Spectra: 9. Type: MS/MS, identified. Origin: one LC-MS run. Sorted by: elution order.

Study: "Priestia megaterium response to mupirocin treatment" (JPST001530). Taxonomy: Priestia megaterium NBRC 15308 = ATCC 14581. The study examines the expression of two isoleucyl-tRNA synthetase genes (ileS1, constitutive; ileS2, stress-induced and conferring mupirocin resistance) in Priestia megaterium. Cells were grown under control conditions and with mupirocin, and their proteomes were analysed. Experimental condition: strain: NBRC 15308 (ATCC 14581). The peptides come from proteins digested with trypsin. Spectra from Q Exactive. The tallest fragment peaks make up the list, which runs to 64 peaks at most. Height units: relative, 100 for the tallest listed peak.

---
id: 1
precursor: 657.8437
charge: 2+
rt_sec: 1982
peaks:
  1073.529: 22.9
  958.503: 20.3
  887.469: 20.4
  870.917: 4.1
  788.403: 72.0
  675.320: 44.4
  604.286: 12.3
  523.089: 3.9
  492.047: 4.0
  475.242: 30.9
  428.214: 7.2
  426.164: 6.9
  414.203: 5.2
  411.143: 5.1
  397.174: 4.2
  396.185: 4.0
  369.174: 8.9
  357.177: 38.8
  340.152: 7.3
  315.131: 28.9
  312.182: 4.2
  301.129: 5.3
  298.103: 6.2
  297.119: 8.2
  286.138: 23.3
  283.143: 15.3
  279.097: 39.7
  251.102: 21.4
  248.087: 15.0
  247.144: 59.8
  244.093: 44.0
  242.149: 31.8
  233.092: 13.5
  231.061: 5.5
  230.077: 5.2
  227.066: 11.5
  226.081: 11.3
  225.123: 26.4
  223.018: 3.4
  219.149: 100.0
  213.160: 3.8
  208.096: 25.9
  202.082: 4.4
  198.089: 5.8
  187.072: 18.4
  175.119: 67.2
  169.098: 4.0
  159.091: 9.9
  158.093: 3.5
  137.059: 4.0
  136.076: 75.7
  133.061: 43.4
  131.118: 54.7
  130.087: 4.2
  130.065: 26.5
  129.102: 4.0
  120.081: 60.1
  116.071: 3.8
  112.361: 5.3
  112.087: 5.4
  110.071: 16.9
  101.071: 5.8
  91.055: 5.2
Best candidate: IQDAVLAEYHR
Posterior probability: 99%
Modified residues: none; Organism: Priestia megaterium
Marked peaks:
ion	m/z
immonium Y	136.076
y6	788.403
y1	175.119
y5	675.320
b3	357.177
b2	242.149
y3	475.242
internal-QDA	315.131
b2-NH3	225.123
internal-DAV	286.138
y9	1073.529
y7	887.469
y8	958.503
immonium H	110.071
y4	604.286
b3-NH3	340.152
b4	428.214
immonium Q	101.071
immonium R-NH3	112.087
y2	312.182
y1-NH3	158.093

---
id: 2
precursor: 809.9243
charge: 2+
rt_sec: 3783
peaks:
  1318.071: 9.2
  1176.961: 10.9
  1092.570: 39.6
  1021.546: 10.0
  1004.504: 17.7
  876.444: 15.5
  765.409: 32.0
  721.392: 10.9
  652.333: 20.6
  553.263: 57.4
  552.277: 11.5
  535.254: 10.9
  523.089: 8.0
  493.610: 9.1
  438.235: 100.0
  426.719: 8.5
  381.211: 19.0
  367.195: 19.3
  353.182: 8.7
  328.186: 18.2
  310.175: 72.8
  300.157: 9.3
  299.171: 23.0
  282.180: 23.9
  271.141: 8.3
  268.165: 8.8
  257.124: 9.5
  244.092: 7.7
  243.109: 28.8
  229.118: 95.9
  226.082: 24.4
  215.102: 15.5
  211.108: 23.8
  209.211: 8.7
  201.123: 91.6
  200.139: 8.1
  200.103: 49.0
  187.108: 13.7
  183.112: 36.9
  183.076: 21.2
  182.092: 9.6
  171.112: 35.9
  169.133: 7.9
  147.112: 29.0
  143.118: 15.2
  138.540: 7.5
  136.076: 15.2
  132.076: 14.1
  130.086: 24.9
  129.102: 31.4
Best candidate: EVVAQAQQLVDAGYK
Posterior probability: 99%
Modified residues: none; Organism: Priestia megaterium
Marked peaks:
ion	m/z
y4	438.235
b2	229.118
a2	201.123
y2	310.175
y5	553.263
internal-AQ	200.103
y10	1092.570
internal-VA	171.112
y7	765.409
y1-H2O	129.102
y1	147.112
y1-NH3	130.086
b2-H2O	211.108
internal-VAQ	299.171
y6	652.333
y3	367.195
b4-H2O	381.211
b3	328.186
y9-NH3	1004.504
y8-NH3	876.444
internal-VD	215.102
immonium Y	136.076
internal-VA-CO	143.118
internal-VD-CO	187.108
y5-H2O	535.254
y9	1021.546
internal-QQ	257.124
internal-AQA	271.141
internal-DAG	244.092

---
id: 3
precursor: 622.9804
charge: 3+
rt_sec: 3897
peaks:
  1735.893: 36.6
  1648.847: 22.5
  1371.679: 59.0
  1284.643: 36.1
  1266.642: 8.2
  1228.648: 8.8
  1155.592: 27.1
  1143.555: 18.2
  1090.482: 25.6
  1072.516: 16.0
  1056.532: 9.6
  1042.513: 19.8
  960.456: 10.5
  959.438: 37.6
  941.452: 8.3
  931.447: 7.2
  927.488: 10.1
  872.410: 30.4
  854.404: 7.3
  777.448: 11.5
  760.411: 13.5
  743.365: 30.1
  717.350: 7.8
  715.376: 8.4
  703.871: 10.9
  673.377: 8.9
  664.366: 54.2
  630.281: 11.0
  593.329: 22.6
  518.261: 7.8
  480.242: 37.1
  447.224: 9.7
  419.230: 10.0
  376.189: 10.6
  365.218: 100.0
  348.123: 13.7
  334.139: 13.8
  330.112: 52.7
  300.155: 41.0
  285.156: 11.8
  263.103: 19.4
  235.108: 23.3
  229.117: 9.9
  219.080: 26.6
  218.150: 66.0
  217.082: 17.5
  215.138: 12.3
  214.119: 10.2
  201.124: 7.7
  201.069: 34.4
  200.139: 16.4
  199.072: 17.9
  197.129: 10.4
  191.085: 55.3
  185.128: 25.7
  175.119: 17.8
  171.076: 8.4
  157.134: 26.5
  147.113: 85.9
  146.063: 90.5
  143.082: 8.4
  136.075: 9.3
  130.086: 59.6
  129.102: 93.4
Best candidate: MSEITRENEIALDFAK
Posterior probability: 99%
Modified residues: none; Organism: Priestia megaterium
Marked peaks:
ion	m/z
y3	365.218
y1-H2O	129.102
y1	147.113
y2	218.150
y1-NH3	130.086
a2	191.085
y6	664.366
b3-H2O	330.112
internal-ALD	300.155
y4	480.242
y15	1735.893
b2-H2O	201.069
b2	219.080
internal-IA-CO	157.134
internal-IA	185.128
b9	1090.482
internal-DF-CO	235.108
y5	593.329
y14	1648.847
internal-DF	263.103
internal-SE-H2O	199.072
internal-SE	217.082
y2-H2O	200.139
internal-DFA	334.139
b3	348.123
y13(2+)	760.411
internal-IT	215.138
y7	777.448
y12(2+)	703.871
internal-LDF	376.189
internal-IT-H2O	197.129
internal-LD	229.117
internal-ALDF	447.224
y2-NH3	201.124

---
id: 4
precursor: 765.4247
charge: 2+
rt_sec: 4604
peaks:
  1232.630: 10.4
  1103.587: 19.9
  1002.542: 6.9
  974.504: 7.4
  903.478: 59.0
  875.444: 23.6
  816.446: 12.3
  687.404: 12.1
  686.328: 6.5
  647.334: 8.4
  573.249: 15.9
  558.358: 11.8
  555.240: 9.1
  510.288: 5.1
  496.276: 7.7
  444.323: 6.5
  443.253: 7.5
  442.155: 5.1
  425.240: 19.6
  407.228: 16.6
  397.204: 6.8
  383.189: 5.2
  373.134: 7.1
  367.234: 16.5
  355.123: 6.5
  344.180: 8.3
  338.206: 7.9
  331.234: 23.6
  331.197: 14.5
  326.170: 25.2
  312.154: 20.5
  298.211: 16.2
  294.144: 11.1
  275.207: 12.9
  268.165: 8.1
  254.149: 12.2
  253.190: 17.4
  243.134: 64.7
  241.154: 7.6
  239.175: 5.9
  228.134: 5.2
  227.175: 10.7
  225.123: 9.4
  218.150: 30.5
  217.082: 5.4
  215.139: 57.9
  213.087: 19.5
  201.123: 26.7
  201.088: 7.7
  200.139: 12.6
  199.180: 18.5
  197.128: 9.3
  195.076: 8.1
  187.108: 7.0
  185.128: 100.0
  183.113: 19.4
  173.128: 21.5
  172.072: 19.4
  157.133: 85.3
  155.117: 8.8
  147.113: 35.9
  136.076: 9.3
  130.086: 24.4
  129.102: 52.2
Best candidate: ALIETVSEENLLAK
Posterior probability: 99%
Modified residues: none; Organism: Priestia megaterium
Marked peaks:
ion	m/z
b2	185.128
a2	157.133
internal-IE	243.134
y8	903.478
internal-IE-CO	215.139
y1-H2O	129.102
y1	147.113
y2	218.150
y2-NH3	201.123
internal-IET-H2O	326.170
y1-NH3	130.086
y3	331.234
y10	1103.587
internal-LI-CO	199.180
b3	298.211
y2-H2O	200.139
y7	816.446
y6	687.404
y5	558.358
internal-LI	227.175
y11	1232.630
internal-IE-H2O	225.123
internal-IET	344.180
internal-IETV	443.253
internal-EEN	373.134
internal-VS	187.108
y9	1002.542
internal-EEN-H2O	355.123
y4	444.323
internal-SE	217.082
internal-NL	228.134
b5-H2O	510.288

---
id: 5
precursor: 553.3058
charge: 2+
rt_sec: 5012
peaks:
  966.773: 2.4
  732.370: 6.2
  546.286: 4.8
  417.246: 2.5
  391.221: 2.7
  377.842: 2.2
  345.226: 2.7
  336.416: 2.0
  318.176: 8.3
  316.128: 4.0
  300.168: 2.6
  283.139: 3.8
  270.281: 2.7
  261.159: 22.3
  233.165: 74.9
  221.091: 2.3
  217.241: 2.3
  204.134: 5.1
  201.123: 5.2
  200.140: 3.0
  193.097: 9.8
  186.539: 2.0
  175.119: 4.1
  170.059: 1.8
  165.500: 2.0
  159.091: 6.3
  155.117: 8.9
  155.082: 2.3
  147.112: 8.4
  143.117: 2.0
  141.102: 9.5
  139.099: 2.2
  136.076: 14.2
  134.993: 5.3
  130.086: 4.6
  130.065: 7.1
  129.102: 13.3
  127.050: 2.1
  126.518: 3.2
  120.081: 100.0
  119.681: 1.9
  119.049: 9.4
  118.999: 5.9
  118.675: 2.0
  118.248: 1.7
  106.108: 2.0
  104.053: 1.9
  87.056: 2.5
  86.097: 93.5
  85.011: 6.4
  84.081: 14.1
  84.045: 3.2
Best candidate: LFLWEVNGK
Posterior probability: 99%
Modified residues: none; Organism: Priestia megaterium
Marked peaks:
ion	m/z
immonium F	120.081
immonium L/I	86.097
a2	233.165
b2	261.159
immonium K-NH3	84.081
y1-H2O	129.102
y1	147.112
y3	318.176
immonium W	159.091
y6	732.370
y2	204.134
y5	546.286
y1-NH3	130.086
internal-WE	316.128
immonium E-H2O	84.045
y3-H2O	300.168
y4	417.246
immonium N	87.056

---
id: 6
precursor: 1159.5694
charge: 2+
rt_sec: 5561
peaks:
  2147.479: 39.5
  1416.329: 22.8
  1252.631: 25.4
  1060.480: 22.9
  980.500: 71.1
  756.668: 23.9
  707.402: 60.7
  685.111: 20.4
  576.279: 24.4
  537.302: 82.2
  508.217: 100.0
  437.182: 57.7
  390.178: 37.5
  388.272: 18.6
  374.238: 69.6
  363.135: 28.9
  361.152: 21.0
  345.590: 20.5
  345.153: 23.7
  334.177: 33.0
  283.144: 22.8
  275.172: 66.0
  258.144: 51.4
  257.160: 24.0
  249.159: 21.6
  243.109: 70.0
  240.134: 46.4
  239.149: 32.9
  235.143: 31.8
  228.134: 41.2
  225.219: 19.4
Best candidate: AGNFYLDSSGNLVTGDGLYVQK
Posterior probability: 90%
Modified residues: none; Organism: Priestia megaterium
Marked peaks:
ion	m/z
y4	537.302
y9	980.500
b3	243.109
y3	374.238
y2	275.172
y6	707.402
y2-NH3	258.144
internal-NL	228.134
b4	390.178
internal-GLY	334.177
y2-H2O	257.160

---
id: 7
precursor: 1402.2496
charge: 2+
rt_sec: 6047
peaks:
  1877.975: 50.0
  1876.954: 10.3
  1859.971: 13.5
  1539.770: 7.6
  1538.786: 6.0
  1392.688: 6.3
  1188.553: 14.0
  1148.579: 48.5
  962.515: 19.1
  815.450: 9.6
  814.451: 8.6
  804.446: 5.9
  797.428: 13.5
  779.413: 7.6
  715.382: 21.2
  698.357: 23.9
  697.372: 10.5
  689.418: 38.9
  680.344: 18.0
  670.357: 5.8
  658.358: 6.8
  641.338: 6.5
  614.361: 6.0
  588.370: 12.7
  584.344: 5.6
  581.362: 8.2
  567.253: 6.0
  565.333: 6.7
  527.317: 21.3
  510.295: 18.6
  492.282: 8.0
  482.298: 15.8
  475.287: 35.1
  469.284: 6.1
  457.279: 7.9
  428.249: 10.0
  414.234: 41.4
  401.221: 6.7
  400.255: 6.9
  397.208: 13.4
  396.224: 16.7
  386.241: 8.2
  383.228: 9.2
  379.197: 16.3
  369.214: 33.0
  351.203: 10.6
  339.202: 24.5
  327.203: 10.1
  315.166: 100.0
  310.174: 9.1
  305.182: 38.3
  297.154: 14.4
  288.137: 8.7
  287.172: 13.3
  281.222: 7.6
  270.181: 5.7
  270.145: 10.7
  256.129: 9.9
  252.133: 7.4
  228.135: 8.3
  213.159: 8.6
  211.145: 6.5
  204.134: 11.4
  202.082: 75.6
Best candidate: SNLVLMGVLPLQFKDGESADTLGLTGK
Posterior probability: 95%
Modified residues: none; Organism: Priestia megaterium
Marked peaks:
ion	m/z
b3	315.166
b2	202.082
y12	1148.579
b4	414.234
y7	689.418
y3	305.182
y5	475.287
internal-PLQ	339.202
b7-NH3	698.357
b5	527.317
b7	715.382
y10	962.515
b5-NH3	510.295
b4-H2O	396.224
b3-H2O	297.154
b8-NH3	797.428
b4-NH3	397.208
a3	287.172
y6	588.370
y2	204.134
b7-H2O	697.372
y18	1876.954
internal-NLV	327.203
internal-MGV	288.137
b8	814.451
internal-LV	213.159
internal-NL	228.135
a4	386.241
y5-H2O	457.279
y4-H2O	400.255
b6	658.358
internal-VLMG	401.221
internal-LP	211.145
b6-NH3	641.338
y8	804.446
internal-GVL	270.181

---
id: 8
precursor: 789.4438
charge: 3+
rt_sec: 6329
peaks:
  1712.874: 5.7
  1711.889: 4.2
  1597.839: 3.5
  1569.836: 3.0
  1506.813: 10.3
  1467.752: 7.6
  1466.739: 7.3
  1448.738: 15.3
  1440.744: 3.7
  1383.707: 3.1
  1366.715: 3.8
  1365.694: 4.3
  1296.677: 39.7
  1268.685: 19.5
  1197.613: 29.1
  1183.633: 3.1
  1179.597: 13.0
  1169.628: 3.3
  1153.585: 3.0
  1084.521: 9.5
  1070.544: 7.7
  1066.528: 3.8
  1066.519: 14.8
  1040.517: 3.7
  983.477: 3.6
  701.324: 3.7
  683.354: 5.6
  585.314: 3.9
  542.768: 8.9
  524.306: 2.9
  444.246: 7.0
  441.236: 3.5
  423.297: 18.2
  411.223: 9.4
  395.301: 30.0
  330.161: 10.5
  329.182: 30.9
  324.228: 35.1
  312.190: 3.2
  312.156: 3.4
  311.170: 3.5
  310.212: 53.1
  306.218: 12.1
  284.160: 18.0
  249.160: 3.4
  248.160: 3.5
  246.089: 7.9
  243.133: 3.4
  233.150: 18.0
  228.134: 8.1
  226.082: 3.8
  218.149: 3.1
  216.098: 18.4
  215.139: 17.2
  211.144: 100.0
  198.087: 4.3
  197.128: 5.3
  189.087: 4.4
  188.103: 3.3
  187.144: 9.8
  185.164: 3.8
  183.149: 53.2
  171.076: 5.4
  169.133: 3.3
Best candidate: LPLVPLTEEERQTLVSTLNTL
Posterior probability: 90%
Modified residues: none; Organism: Priestia megaterium
Marked peaks:
ion	m/z
b2	211.144
a2	183.149
internal-PLV	310.212
b3	324.228
y3-H2O	329.182
a4	395.301
b4	423.297
y2	233.150
y2-H2O	215.139
b3-H2O	306.218
b13	1506.813
internal-PLTE	441.236
internal-PLT	312.190

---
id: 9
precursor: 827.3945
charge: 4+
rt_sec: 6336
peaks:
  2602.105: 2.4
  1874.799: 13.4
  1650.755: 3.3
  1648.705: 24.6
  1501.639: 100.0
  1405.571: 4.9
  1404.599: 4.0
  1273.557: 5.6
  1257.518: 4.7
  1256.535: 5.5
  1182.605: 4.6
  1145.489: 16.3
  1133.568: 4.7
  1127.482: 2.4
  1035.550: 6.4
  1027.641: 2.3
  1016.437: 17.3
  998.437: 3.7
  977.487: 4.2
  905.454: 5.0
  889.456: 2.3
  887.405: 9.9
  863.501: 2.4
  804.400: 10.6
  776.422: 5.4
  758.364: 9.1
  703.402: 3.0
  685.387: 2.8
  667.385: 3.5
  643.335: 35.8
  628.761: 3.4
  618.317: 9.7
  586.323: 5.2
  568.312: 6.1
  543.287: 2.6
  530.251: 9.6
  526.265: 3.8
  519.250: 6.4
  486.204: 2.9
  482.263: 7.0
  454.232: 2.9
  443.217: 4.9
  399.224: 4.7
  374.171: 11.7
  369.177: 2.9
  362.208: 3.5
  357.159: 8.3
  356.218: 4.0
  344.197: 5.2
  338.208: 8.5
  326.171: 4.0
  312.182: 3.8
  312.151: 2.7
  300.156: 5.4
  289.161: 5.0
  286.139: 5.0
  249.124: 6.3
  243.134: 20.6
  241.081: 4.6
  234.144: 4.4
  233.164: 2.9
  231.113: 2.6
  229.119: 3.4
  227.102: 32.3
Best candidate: ELLFTVADLVETTPEFPMQEEEDLSMHR
Posterior probability: 99%
Modified residues: none; Organism: Priestia megaterium
Marked peaks:
ion	m/z
y12	1501.639
y5	643.335
internal-PE	227.102
y13	1648.705
b2	243.134
y8	1016.437
y9	1145.489
y15	1874.799
internal-PEF	374.171
y7	887.405
y4	530.251
y6	758.364
b3-H2O	338.208
internal-PMQ	357.159
internal-FT	249.124
y10	1273.557
y10-NH3	1256.535
internal-ADL	300.156
internal-LFT-H2O	344.197
b5-H2O	586.323
internal-VAD	286.139
y3	443.217
internal-VADL	399.224
b3	356.218
y11	1404.599
y2	312.182
y8-H2O	998.437
internal-LFT	362.208
internal-DL	229.119
y10-NH3(2+)	628.761
b6	703.402
internal-PMQE	486.204
b6-H2O	685.387
internal-FT-H2O	231.113
y9-H2O	1127.482
b8	889.456